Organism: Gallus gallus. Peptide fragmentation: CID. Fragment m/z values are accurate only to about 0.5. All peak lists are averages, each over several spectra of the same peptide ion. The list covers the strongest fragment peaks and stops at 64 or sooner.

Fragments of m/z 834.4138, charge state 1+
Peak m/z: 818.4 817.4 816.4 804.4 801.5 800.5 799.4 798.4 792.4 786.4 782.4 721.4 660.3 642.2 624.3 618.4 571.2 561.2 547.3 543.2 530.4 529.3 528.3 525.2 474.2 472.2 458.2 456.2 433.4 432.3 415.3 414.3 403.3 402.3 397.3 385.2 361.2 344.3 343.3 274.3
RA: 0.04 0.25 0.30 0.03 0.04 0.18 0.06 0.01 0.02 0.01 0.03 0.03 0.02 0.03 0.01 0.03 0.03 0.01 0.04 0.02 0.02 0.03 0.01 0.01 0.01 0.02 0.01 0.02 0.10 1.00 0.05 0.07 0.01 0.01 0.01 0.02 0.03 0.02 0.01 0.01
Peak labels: y4 = 432.3, y4 isotope = 433.4, b6-H2O = 543.2, y5 = 547.3, y7 = 721.4, p-H2O = 816.4
Candidate: LCADASVR
ID confidence: 99%
Runners-up: none found
Mods: none
Chemical formula: C33H59N11O12S
Bond coverage: 3 of 7